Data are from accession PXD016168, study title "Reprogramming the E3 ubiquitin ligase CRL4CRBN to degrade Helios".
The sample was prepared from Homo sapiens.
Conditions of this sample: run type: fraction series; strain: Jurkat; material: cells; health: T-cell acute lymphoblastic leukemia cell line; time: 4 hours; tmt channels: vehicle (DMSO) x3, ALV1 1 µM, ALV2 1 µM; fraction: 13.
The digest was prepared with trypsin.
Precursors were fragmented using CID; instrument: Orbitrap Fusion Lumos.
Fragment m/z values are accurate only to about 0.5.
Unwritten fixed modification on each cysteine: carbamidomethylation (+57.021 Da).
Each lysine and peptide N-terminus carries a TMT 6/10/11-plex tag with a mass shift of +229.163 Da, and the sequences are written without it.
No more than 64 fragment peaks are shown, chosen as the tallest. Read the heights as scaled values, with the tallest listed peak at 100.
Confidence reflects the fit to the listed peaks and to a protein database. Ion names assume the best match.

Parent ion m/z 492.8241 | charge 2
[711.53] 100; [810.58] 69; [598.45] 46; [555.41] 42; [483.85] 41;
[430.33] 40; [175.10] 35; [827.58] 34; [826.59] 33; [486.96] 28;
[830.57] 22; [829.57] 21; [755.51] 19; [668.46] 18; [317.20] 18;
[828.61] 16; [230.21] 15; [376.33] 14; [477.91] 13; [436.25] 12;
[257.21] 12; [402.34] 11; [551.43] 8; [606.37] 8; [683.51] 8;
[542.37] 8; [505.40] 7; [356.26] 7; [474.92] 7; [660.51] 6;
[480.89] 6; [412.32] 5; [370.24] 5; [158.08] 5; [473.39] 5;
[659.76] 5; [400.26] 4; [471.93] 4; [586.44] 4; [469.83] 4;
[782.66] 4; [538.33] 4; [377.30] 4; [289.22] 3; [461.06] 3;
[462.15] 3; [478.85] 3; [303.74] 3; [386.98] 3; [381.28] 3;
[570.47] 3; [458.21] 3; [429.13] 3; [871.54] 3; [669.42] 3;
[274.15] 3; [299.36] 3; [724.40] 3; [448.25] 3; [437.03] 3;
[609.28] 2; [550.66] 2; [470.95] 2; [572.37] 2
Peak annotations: 158.08 -> y1-NH3, 175.10 -> y1, 257.21 -> y2-NH3, 274.15 -> y2, 289.22 -> a1, 317.20 -> b1, 370.24 -> y3-NH3, 402.34 -> a2, 412.32 -> b2-H2O, 430.33 -> b2, 483.85 -> precursor-H2O^2, 538.33 -> y5-NH3, 555.41 -> y5, 570.47 -> a4, 598.45 -> b4, 668.46 -> y6, 669.42 -> y6 isotope, 683.51 -> a5, 711.53 -> b5, 810.58 -> b6
Best candidate: SIPALVR (low, 50%) or SLPAIVR (low, 50%)
The I/L forms fit the peaks equally well.
Precursor neutral mass: 983.634 Da